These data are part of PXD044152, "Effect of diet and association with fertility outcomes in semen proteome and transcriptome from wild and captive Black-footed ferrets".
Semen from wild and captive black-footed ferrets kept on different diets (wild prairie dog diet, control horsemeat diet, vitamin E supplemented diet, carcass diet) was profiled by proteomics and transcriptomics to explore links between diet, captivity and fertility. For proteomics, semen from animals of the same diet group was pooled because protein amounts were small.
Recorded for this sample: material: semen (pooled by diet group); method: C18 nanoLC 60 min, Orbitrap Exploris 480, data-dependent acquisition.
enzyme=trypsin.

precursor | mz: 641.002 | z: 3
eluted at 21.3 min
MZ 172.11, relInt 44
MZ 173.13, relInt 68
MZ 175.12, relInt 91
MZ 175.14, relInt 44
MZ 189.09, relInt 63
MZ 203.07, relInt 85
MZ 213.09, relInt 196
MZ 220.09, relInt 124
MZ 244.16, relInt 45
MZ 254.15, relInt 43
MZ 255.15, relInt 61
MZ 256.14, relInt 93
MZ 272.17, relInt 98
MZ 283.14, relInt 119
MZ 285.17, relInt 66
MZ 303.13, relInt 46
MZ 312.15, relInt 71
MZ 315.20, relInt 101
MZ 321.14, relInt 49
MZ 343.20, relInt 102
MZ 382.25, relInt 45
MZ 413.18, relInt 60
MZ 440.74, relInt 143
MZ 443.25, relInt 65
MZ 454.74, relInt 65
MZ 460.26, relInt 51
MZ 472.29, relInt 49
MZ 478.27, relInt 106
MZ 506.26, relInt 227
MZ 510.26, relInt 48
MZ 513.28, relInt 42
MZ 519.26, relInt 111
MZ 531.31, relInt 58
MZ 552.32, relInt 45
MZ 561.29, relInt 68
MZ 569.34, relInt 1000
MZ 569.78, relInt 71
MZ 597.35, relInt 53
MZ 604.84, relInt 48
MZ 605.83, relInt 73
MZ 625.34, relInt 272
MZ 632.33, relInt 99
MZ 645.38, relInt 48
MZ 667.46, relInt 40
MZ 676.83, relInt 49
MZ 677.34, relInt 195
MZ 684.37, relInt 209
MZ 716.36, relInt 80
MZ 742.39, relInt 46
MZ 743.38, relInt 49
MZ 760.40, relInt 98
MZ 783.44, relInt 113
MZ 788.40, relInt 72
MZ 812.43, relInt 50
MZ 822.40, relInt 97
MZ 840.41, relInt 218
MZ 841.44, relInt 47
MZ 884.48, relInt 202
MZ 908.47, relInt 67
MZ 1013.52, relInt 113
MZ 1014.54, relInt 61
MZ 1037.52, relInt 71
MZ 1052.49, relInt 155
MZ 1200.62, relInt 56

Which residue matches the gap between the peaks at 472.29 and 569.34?
Difference 97.05, in line with proline (P) (residue mass 97.05).

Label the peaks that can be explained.
  175.12 y1
  213.09 DP internal
  255.15 y2-17
  272.17 y2
  285.17 y5^2+
  312.15 VDP internal
  413.18 EPW internal
  454.74 b7^2+
  472.29 y4
  510.26 b8-18^2+
  519.26 b8^2+
  552.32 y5-17
  569.34 y5
  569.78 b9^2+
  597.35 a5
  625.34 b5
  676.83 b11^2+
  684.37 y6
  716.36 b12-18^2+
  783.44 y7
  884.48 y8
  908.47 b7
  1013.52 y9
  1037.52 b8

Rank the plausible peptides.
{"KRNPEPWETVDPTVPR": 0.99}

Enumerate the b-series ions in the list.
b5, b7, b8, b9 and b11.

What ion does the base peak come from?
m/z 569.34 represents y5, namely the last 5 residues (PTVPR), charge 1+.